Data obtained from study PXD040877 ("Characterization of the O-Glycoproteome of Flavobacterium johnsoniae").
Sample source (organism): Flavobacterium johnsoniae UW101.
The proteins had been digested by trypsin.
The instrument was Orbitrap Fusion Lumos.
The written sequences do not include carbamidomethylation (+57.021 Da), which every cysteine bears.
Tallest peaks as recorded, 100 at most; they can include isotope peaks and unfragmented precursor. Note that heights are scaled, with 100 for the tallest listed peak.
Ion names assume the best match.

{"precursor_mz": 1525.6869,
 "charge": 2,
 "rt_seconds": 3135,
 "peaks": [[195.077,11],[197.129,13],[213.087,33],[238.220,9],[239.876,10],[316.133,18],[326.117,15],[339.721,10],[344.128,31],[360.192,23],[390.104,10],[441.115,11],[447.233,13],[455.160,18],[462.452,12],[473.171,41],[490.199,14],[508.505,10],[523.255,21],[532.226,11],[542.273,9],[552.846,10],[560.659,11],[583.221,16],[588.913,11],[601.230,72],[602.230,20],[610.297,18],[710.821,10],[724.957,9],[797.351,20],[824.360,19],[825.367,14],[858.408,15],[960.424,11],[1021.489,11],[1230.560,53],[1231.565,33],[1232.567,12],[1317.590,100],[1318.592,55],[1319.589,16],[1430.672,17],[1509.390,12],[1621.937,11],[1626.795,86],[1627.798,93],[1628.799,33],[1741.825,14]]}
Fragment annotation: {"447.233": "y4+", "610.297": "y5+", "858.408": "y7+", "1230.560": "y11+", "1317.590": "y12+", "1430.672": "y13+", "1626.795": "y15+", "1741.825": "y16+", "213.087": "b2+", "344.128": "b3+", "473.171": "b4+", "601.230": "b5+", "797.351": "b7+", "960.424": "b8+", "195.077": "b2-H2O+", "326.117": "b3-H2O+", "455.160": "b4-H2O+", "583.221": "b5-H2O+", "316.133": "a3+", "197.129": "internal PV", "360.192": "internal PVY", "523.255": "internal PVYY", "824.360": "internal PVYYWD", "602.230": "b5+ 13C", "825.367": "internal PVYYWD 13C", "1231.565": "y11+ 13C", "1232.567": "y11+ 13C2", "1318.592": "y12+ 13C", "1319.589": "y12+ 13C2", "1627.798": "y15+ 13C", "1628.799": "y15+ 13C2"}
Call: [Delta:H(2)C(2)]-EGMEQPVYYWDPVISPSGMTFYTGNR 90%
Modifications: an acetaldehyde adduct on the N-terminus | Monoisotopic mass: 3049.3626 Da | Intensity explained: 83% | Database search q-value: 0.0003 | Protein match: Glucose sorbosone dehydrogenase (Fjoh_3307, A5FEP9) | Position in protein: 315-340